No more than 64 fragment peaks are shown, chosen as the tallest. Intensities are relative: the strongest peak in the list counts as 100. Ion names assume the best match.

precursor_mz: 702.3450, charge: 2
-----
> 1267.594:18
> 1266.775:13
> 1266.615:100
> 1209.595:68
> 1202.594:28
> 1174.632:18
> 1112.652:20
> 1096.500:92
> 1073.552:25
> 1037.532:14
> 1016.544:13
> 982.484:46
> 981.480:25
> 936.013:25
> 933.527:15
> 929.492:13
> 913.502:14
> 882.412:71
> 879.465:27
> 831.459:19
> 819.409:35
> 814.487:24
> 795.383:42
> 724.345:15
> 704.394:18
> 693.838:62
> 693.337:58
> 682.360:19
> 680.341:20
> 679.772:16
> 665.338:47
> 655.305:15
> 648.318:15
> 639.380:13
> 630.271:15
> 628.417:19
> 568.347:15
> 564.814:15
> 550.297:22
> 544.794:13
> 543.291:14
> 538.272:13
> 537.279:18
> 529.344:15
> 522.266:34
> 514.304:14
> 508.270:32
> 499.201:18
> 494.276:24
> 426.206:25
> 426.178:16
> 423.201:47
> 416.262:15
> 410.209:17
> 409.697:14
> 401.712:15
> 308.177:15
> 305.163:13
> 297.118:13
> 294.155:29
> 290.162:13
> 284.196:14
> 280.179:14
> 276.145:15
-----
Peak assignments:
y4: 550.297
y5: 724.345
y6: 795.383
y7: 882.412
y8: 981.480
y9: 1096.500
y10: 1209.595
y11: 1266.615
b3: 308.177
b4: 423.201
b5: 522.266
b7: 680.341
y2-17: 305.163
b3-18: 290.162
a3: 280.179
a5: 494.276
prec-18^2: 693.337
prec-17^2: 693.838
Candidate peptides:
- HGLDVSAC(pam)EVFR, probability 0.99
PTMs: propionamide on C8 | Calculated mass: 1402.6663 Da | Precursor error: +6.5 ppm | Matched intensity: 45% | Bonds covered: 8 of 11 | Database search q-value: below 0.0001 | Protein: Coronin-2B (CORO2B, Q9UQ03) | Protein positions: 328-339 | Organism: Homo sapiens | Precursor neutral mass: 1402.675 Da

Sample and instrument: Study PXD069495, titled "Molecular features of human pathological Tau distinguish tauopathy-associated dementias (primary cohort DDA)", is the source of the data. The specimen is from Homo sapiens. Experimental condition: material: cerebral cortex; clinical group: Alzheimer disease; extract: sarkosyl-insoluble fraction. Proteolytic enzyme: trypsin. Instrument used: timsTOF Pro.